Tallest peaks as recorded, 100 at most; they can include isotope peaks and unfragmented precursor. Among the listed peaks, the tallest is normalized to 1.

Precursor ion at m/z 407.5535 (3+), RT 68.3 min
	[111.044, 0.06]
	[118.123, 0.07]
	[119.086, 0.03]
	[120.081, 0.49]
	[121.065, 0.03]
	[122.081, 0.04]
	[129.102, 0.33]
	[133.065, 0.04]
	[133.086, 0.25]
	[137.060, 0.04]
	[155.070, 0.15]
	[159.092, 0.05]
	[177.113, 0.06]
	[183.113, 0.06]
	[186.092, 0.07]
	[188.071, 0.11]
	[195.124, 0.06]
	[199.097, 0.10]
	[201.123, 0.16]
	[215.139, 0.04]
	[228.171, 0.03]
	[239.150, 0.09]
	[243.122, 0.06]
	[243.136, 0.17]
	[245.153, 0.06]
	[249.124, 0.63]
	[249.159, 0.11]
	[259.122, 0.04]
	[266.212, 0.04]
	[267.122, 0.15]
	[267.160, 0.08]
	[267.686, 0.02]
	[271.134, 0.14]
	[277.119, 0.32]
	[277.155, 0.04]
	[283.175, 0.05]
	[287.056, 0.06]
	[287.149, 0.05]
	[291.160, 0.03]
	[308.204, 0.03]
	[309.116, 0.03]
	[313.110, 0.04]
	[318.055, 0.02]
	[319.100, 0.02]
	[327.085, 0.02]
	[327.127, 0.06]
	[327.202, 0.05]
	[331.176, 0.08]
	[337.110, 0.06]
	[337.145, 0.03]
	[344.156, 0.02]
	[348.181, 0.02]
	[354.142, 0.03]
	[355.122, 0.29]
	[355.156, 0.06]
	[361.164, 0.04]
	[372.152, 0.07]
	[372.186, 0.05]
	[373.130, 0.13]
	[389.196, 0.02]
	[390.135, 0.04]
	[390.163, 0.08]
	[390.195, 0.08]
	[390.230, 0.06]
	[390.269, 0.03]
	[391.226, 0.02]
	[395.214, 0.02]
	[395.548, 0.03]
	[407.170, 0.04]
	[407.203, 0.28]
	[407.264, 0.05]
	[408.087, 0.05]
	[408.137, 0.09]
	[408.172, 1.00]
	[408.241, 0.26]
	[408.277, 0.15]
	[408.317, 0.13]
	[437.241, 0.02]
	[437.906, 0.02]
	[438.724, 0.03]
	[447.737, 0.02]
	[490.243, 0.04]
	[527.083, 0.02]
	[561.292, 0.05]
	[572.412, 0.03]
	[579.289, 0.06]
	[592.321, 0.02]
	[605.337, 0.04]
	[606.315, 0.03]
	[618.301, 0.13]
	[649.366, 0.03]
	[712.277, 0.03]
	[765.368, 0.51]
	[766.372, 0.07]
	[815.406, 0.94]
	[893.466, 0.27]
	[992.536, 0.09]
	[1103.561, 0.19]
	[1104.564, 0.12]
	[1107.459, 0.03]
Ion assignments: 490.24 y3+, 618.30 y4+, 765.37 y5+, 893.47 y6+, 992.54 y7+, 561.29 y8++, 438.72 y6-NH3++, 1103.56 y8-H2O+, 201.12 a2+, 120.08 imm F, 159.09 imm W, 766.37 y5+ 13C, 1104.56 y8-H2O+ 13C
Possible identities:
1. VEVKFQERW (confidence 99%)
Modified residues: none
Calculated monoisotopic mass: 1219.6350 Da
Cleavages seen: 6 of 8
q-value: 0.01
Protein: Scavenger receptor cysteine-rich type 1 protein M160 (CD163L1, Q9NR16)
Protein's organism: Homo sapiens
Order taken from the database: E7-W9

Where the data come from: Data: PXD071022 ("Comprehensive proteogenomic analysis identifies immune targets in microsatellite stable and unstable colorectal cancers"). The analysed material came from Homo sapiens. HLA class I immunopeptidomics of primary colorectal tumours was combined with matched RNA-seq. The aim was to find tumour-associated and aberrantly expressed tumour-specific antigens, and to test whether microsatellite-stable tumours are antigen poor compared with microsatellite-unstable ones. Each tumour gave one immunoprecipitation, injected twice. The workflow contained no protease digestion step. Acquisition was done on Orbitrap Ascend.